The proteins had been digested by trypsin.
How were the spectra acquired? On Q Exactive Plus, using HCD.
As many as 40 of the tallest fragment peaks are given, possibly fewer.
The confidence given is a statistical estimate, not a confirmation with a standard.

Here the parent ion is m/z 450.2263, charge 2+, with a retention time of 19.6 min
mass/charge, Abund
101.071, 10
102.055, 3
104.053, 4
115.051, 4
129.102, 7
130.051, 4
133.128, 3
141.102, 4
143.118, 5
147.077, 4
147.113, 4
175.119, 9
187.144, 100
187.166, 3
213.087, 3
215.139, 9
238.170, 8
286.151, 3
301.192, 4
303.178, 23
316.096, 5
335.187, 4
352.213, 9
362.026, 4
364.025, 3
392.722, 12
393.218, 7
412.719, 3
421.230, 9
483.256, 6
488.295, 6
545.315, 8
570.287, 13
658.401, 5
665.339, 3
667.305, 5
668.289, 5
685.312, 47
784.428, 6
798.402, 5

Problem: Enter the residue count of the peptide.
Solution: It has 8 residues.

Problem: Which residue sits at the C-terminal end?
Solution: Residue: lysine (K).

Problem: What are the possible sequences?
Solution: TLDSMNSK[Label:2H(4)]
Estimated confidence: almost certain

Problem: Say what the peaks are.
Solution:
104.053 imm(M)
133.128 y1-H2O
187.144 a2
215.139 b2
238.170 y2
335.187 y3-NH3
352.213 y3
483.256 y4
570.287 y5
667.305 y6-H2O
668.289 y6-NH3
685.312 y6
798.402 y7

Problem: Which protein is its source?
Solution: Glycogen [starch] synthase, muscle (GYS1, P13807), residues 90 to 97.

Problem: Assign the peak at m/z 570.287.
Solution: m/z 570.287 is assigned as y5, that is, the last 5 residues (SMNSK), charge 1+.

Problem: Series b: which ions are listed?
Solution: b2.